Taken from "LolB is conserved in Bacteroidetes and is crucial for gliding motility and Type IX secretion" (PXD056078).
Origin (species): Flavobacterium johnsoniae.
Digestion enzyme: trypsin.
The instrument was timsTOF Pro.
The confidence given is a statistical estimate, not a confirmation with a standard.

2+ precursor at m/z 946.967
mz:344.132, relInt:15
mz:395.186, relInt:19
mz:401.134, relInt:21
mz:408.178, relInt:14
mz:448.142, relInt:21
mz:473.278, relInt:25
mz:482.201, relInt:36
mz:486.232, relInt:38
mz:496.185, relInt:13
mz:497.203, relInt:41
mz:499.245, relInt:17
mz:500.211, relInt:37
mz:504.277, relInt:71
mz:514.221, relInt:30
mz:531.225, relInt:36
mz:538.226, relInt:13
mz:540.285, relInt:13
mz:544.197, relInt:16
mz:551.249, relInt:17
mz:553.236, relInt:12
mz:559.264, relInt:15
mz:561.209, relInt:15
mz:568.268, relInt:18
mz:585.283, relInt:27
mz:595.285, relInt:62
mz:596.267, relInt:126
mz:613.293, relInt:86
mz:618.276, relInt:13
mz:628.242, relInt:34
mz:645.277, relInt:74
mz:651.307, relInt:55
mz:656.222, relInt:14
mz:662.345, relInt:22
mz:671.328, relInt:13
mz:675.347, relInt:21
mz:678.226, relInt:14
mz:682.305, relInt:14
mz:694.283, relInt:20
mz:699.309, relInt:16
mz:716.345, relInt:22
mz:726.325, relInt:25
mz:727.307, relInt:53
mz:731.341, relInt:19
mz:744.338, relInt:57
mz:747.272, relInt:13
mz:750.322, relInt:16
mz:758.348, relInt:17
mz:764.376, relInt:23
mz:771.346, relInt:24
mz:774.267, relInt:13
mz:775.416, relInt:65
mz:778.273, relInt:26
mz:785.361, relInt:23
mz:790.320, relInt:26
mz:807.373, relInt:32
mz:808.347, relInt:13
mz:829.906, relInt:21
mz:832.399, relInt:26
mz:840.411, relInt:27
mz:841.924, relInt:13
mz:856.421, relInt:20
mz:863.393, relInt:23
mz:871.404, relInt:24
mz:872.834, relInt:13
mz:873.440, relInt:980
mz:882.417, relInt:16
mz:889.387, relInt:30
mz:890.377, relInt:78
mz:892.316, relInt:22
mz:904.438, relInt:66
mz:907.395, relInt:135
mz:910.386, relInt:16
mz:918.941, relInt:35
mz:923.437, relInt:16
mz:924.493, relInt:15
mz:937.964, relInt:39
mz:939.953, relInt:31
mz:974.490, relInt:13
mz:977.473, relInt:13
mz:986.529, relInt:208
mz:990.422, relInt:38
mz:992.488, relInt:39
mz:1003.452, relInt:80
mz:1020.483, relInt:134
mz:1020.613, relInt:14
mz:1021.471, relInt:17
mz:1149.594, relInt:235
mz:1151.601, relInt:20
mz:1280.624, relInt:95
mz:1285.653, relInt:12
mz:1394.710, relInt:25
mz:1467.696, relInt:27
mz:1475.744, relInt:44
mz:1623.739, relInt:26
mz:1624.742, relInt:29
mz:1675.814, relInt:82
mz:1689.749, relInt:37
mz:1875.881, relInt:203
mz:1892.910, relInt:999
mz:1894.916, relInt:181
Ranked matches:
  VNGNDLMYIPNSASEIR, probability 99%
PTMs: none
Chemical formula: C80H129N23O28S
Calculated monoisotopic mass: 1891.9098 Da
Share of listed intensity explained: 63%
Bond coverage: 8 of 16
Protein: TonB-dependent transporter Oar-like beta-barrel domain-containing protein (Fjoh_3841, A5FD66)
Position in protein: 928-944
Protein's organism: Flavobacterium johnsoniae
Order taken from the database: V1-N2, G3-D5, P10-N11, S12-A13, S14-R17
Fragment ions: 1892.910 [precursor]; 873.440 [y8]; 1149.594 [y10]; 986.529 [y9]; 907.395 [b8]; 1020.483 [b9]; 596.267 [b6-NH3]; 1280.624 [y11]; 613.293 [b6]; 1003.452 [b9-NH3]; 890.377 [b8-NH3]; 504.277 [y4]; 595.285 [b6-H2O]; 744.338 [b7]; 727.307 [b7-NH3]; 937.964 [precursor-H2O 2+]; 992.488 [a9]; 500.211 [b5]; 482.201 [b5-H2O]; 889.387 [b8-H2O]; 840.411 [y15 2+]; 726.325 [b7-H2O]; 662.345 [y6]; 856.421 [y8-NH3]